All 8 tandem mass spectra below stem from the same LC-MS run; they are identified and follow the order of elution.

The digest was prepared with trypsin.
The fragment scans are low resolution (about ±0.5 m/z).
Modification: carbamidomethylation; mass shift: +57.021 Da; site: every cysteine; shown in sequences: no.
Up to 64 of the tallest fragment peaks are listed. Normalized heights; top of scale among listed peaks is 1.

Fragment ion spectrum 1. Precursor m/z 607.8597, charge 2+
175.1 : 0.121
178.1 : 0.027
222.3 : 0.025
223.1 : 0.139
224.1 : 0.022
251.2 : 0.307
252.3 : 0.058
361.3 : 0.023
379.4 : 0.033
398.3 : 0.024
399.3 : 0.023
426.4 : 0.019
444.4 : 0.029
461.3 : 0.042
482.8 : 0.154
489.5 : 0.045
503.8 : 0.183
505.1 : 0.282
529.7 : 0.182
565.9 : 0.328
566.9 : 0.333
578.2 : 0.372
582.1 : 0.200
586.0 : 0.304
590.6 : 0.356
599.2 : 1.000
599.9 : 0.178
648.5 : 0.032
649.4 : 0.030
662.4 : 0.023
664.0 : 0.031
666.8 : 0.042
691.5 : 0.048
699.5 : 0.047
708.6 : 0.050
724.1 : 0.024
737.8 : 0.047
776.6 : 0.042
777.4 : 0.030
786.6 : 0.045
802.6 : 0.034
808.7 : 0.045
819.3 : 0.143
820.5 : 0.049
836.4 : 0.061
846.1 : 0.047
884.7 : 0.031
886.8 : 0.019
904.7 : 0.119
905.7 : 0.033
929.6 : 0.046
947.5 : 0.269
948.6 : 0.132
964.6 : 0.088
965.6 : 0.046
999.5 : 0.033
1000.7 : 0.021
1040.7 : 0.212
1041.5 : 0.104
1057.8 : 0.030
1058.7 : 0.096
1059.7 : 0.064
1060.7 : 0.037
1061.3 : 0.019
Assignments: {"175.1": "y1 +R", "444.4": "y3 +IR", "836.4": "y6 +QTY", "964.6": "y7 +K", "482.8": "y7 2+", "251.2": "b2 +HL", "884.7": "b7", "1040.7": "b8 +R", "426.4": "y3-H2O", "691.5": "y5-NH3", "947.5": "y7-NH3", "361.3": "b3-H2O", "223.1": "a2", "599.2": "parent-H2O 2+", "948.6": "y7-NH3 13C", "965.6": "y7 13C", "1041.5": "b8 13C"}
Candidates:
- HLKQTYIRR (99%)
Elemental formula: C54H91N19O13

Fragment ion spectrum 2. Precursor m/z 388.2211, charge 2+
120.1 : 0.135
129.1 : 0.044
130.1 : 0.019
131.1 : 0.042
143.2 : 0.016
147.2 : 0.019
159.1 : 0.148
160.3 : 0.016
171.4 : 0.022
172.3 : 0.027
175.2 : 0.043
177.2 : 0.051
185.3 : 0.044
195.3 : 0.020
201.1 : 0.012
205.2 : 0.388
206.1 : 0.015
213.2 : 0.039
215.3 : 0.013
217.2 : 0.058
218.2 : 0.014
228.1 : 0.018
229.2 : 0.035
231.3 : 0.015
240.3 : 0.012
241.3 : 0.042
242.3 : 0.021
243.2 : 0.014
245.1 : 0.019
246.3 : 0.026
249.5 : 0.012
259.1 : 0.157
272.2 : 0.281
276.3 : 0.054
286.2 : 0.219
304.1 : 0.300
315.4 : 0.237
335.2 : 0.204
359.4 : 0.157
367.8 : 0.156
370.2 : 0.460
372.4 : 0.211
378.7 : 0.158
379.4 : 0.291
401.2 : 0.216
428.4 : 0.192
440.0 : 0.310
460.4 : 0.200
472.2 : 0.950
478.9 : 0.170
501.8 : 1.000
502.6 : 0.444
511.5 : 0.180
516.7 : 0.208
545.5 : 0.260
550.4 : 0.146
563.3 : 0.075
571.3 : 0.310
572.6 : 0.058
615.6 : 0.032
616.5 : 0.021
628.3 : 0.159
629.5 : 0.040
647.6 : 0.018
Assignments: {"472.2": "y4", "571.3": "y5 +V", "628.3": "y6 +G", "205.2": "b2 +FG", "304.1": "b3 +V", "401.2": "b4 +P", "129.1": "y1-H2O", "259.1": "y2-NH3", "286.2": "b3-H2O", "177.2": "a2", "379.4": "parent-H2O 2+", "629.5": "y6 13C"}
Candidates:
- FGVPVEK (99%)
Elemental formula: C37H58N8O10

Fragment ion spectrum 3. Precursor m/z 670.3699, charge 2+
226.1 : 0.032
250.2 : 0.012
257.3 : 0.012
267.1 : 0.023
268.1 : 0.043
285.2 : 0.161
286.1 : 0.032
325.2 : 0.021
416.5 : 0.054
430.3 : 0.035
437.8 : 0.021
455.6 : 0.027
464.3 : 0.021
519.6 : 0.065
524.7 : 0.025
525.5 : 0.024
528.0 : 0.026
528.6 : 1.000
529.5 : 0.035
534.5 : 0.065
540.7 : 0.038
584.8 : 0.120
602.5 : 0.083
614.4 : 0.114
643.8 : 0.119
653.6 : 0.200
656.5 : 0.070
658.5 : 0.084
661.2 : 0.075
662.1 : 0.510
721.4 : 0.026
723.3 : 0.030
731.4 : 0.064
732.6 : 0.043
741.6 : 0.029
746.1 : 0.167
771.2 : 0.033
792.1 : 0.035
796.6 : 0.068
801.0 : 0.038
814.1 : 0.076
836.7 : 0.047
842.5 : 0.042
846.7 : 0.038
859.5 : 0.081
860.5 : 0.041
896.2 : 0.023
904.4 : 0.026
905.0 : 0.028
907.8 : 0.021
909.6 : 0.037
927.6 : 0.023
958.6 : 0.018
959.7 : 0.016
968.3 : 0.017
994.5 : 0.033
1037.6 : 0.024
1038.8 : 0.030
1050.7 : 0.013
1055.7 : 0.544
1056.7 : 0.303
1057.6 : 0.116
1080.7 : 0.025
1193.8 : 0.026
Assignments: {"416.5": "y3 +RLK", "602.5": "y5 +GE", "731.4": "y6 +E", "859.5": "y7 +Q", "430.3": "y7 2+", "958.6": "y8 +V", "1055.7": "y9 +P", "528.6": "y9 2+", "584.8": "y10 2+ +L", "285.2": "b3 +NGL", "1080.7": "b10", "1193.8": "b11 +L", "842.5": "y7-NH3", "1037.6": "y9-H2O", "267.1": "b3-H2O", "464.3": "b5-NH3", "721.4": "b7-NH3", "257.3": "a3", "860.5": "y7 13C", "1056.7": "y9 13C"}
Candidates:
- NGLPVQEGERLK (99%)
Elemental formula: C57H98N18O19

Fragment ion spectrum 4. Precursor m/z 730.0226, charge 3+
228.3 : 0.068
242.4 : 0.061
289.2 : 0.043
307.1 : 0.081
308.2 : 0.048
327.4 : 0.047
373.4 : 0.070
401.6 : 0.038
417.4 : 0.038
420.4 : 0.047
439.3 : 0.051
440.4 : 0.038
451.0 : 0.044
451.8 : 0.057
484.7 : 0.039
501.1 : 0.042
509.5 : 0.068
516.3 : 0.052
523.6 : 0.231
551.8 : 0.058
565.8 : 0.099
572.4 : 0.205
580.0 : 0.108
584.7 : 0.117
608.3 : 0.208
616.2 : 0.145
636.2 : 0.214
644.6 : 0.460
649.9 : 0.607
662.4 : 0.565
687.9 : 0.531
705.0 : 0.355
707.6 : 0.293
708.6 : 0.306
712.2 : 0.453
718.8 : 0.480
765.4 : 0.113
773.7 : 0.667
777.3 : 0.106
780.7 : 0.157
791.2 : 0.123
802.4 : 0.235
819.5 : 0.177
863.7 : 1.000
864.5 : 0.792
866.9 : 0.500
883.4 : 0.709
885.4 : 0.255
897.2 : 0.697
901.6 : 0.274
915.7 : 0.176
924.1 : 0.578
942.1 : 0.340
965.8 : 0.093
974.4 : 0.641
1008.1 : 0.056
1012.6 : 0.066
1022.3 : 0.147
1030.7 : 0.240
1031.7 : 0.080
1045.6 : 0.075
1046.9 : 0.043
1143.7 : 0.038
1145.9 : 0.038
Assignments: {"307.1": "y2 +CK", "420.4": "y3 +I", "608.3": "y5 +GM", "373.4": "y6 2+ +H", "802.4": "y7 +G", "901.6": "y8 +V", "1143.7": "y10 +IE", "572.4": "y10 2+", "705.0": "y13 2+ +AGH", "773.7": "y14 2+ +H", "616.2": "y16 3+ +NW", "974.4": "y17 2+ +T", "649.9": "y17 3+", "242.4": "b3 +AGL", "780.7": "b7", "1045.6": "b10 +AGH", "523.6": "b10 2+", "580.0": "b11 2+ +I", "644.6": "b12 2+ +E", "791.2": "b15 2+ +VGH", "819.5": "b16 2+ +G", "885.4": "b17 2+ +M", "289.2": "y2-H2O", "439.3": "b5-H2O", "1030.7": "y18 2+ or y9"}
Candidates:
- AGLTNWHAGHIEVGHGMICK (99%)
Elemental formula: C95H146N30O26S2

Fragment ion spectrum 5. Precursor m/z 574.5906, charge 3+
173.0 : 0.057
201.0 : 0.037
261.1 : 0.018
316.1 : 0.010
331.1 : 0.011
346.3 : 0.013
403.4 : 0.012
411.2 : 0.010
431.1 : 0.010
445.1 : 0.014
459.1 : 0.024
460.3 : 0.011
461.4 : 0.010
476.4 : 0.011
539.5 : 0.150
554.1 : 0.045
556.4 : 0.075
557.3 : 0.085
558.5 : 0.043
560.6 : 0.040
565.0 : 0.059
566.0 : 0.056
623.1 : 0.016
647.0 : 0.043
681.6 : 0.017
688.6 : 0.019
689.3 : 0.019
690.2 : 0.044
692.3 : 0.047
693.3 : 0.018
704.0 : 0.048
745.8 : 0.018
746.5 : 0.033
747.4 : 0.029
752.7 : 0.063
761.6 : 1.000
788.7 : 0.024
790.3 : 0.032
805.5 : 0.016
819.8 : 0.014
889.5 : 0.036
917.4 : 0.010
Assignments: {"539.5": "y15-H2O 3+"}
Candidates:
- SAQGDSQMSHSLQMSK (90%)
Elemental formula: C67H112N22O27S2

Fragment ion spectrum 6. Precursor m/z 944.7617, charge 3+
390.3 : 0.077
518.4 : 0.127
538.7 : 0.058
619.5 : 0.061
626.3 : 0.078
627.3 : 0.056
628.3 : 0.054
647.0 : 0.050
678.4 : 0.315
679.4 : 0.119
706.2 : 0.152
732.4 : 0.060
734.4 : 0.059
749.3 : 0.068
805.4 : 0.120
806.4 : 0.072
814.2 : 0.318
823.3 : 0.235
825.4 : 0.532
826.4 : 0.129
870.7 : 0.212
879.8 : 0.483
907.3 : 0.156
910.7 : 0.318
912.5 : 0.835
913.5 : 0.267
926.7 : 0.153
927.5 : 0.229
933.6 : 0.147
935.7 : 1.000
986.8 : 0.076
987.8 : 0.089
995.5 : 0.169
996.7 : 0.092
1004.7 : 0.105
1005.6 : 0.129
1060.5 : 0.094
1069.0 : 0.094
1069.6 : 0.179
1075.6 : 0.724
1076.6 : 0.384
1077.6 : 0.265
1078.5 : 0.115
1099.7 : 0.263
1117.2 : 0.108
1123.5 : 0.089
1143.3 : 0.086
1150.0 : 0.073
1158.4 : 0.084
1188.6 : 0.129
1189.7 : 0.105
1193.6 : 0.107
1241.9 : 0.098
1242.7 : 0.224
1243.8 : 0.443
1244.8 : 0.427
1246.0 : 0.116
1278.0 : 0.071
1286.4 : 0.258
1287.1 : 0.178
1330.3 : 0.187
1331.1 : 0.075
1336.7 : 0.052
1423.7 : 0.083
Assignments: {"390.3": "y3 +QSR", "518.4": "y4 +Q", "678.4": "y5 +C", "825.4": "y6 +F", "912.5": "y7 +S", "1075.6": "y8 +Y", "1188.6": "y9 +L", "926.7": "y15 2+", "619.5": "b5", "734.4": "b6 +D", "706.2": "b12 2+", "749.3": "b13 2+ +S", "823.3": "b14 2+ +F", "879.8": "b15 2+ +L", "1004.7": "b17 2+ +YS", "1158.4": "b19 2+ +FC", "1286.4": "b21 2+ +QQ", "870.7": "b15-H2O 2+", "995.5": "b17-H2O 2+", "1069.0": "b18-H2O 2+", "679.4": "y5 13C", "826.4": "y6 13C", "913.5": "y7 13C", "1076.6": "y8 13C", "1189.7": "y9 13C"}
Candidates:
- FRSLDDSCSQLTSFLYSFCQQSR (99%)
Elemental formula: C121H182N34O41S2

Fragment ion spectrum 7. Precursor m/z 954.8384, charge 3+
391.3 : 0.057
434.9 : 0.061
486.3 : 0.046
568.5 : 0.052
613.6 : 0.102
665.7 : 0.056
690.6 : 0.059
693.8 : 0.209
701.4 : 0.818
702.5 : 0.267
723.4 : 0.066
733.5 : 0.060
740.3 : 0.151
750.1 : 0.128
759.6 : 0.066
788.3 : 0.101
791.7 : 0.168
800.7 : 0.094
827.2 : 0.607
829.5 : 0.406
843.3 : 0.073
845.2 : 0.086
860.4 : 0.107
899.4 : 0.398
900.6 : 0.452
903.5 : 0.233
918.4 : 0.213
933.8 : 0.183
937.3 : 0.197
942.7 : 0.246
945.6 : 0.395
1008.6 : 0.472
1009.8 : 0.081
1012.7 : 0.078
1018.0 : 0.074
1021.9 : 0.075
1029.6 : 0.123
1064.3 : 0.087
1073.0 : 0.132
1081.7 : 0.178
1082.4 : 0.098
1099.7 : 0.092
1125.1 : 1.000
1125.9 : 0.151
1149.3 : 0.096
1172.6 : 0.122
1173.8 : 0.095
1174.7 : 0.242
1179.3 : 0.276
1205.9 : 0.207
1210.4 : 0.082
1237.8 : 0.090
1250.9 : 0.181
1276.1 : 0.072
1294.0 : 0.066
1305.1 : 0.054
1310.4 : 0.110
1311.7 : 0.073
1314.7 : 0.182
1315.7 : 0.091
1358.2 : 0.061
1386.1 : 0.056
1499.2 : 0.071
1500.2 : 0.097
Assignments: {"701.4": "y6", "829.5": "y7 +Q", "942.7": "y8 +L", "1029.6": "y9 +S", "759.6": "b7", "860.4": "b8 +T", "1314.7": "b13", "693.8": "b14 2+ +A", "750.1": "b15 2+ +L", "800.7": "b16 2+ +T", "1018.0": "b20 2+", "1081.7": "b21 2+ +Q", "1250.9": "b24 2+ +PQL", "1012.7": "y9-NH3", "1174.7": "y10-H2O", "1237.8": "y23-H2O 2+", "899.4": "b9-H2O", "791.7": "b16-H2O 2+", "827.2": "b17-H2O 2+", "1008.6": "b20-H2O 2+", "900.6": "b9-NH3 or y17-H2O 2+", "702.5": "y6 13C", "1315.7": "b13 13C"}
Candidates:
- TGLVMQETGQGLVALTAYSLQPQLTSR (90%)
Elemental formula: C124H208N34O41S

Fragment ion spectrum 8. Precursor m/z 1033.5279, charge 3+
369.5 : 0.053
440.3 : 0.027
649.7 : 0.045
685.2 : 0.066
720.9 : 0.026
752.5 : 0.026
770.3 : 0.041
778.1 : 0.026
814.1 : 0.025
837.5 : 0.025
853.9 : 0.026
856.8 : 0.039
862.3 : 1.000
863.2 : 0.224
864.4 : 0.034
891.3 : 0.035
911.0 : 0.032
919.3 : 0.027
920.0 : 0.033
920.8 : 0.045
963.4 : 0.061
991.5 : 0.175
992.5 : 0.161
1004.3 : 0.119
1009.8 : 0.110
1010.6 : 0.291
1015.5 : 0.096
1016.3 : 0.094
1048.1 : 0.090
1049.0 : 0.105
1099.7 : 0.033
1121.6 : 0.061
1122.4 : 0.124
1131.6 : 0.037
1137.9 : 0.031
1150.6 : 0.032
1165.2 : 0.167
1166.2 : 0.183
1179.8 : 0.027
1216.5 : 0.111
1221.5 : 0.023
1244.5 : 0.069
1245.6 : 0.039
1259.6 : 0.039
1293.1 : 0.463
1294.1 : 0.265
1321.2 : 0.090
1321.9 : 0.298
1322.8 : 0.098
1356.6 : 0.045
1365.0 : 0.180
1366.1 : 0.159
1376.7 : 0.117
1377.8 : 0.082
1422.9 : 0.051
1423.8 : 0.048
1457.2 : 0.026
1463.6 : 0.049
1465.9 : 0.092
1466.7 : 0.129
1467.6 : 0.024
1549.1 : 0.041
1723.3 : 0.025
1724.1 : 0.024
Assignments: {"369.5": "y6 2+", "649.7": "y11 2+", "778.1": "y13 2+ +WA", "991.5": "y18 2+", "1048.1": "y19 2+ +L", "1121.6": "y20 2+ +F", "1165.2": "y21 2+ +S", "1293.1": "y24 2+ +PGT", "1321.2": "y25 2+ +G", "1365.0": "y26 2+ +S", "1465.9": "y28 2+ +SD", "1009.8": "y29 3+ +P", "770.3": "b9", "1376.7": "b15", "440.3": "b5-H2O", "752.5": "b9-H2O", "862.3": "y15 2+ or y24 3+", "1377.8": "b15 13C"}
Candidates:
- APSDSGPGTSFLGSDPAWASNLFVPLPVRR (99%)
Elemental formula: C140H212N38O42